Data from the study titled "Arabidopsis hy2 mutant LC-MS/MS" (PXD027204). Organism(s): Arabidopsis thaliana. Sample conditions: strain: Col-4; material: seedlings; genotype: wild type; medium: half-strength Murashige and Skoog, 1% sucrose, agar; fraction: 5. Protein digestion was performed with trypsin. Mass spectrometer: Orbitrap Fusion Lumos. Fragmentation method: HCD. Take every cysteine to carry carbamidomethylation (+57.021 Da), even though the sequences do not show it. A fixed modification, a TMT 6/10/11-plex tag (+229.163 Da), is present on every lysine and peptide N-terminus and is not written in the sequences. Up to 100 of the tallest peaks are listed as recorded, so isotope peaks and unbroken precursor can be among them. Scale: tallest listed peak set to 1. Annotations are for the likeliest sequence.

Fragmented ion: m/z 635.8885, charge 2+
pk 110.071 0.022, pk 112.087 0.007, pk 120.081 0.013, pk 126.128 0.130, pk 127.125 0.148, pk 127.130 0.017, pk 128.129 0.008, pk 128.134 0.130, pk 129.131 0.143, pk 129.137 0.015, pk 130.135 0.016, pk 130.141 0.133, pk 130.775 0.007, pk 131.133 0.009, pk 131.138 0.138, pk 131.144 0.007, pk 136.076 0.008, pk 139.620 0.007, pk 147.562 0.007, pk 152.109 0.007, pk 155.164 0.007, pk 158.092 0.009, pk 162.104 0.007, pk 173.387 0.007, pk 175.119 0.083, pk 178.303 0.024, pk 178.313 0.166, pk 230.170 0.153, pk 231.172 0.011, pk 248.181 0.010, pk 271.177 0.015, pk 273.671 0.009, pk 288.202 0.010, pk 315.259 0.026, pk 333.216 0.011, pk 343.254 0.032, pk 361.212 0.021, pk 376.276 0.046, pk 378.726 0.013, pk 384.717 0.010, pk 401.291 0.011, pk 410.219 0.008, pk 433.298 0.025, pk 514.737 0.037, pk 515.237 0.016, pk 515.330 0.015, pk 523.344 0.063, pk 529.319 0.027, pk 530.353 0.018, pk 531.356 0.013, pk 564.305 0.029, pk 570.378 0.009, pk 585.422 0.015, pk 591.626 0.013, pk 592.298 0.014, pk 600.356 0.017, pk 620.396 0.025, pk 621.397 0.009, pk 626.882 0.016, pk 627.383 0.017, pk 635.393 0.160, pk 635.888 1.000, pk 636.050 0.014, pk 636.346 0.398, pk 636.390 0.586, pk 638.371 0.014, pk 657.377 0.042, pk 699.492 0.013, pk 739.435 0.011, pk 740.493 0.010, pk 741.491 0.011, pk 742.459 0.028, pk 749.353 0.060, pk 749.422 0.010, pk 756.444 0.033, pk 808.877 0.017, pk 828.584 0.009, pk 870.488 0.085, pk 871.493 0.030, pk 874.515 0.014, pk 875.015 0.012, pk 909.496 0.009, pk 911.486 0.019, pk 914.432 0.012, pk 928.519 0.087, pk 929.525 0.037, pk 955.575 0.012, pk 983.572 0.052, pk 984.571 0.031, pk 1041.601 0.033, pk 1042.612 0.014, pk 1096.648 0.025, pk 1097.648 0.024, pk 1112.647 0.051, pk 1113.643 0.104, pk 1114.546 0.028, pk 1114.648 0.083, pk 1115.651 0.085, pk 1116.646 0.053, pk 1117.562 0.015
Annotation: 175.12 [y1 +R], 288.20 [y2 +L], 401.29 [y3 +L], 515.33 [y4 +N], 742.46 [y7 +AGV], 928.52 [y9 +GE], 343.25 [b1 +L], 529.32 [b3 +GE], 600.36 [b4 +A], 657.38 [b5 +G], 756.44 [b6 +V], 870.49 [b7 +N], 983.57 [b8 +L], 1096.65 [b9 +L], 158.09 [y1-NH3], 271.18 [y2-NH3], 911.49 [y9-NH3], 315.26 [a1], 955.58 [a8], 626.88 [precursor-H2O²⁺], 635.89 [precursor²⁺], 112.09 [Imm-R-NH3], 230.17 [cleaved tag], 126.13 [tag reporter], 127.13 [tag reporter], 127.13 [tag reporter], 128.13 [tag reporter], 128.13 [tag reporter], 129.13 [tag reporter], 129.14 [tag reporter], 130.14 [tag reporter], 130.14 [tag reporter], 131.13 [tag reporter], 131.14 [tag reporter], 131.14 [tag reporter], 231.17 [cleaved tag M+1], 627.38 [precursor-H2O²⁺ M+1], 636.39 [precursor²⁺ M+1], 871.49 [b7 M+1], 929.53 [y9 M+1], 984.57 [b8 M+1], 1097.65 [b9 M+1]
Leading candidate: LGEAGVNLLR (99%)
Modifications: only the fixed ones | Chemical formula: C53[13C]4H100N15[15N]O16 | Error: +1.3 ppm | Bonds covered: 8 of 9 | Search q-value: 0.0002 | Protein: D-3-phosphoglycerate dehydrogenase 2, chloroplastic (PGDH2, O04130) | Location: 91-100 | Organism: Arabidopsis thaliana | Neutral mass: 1269.762 Da | Residues the ladder does not order: G2-E3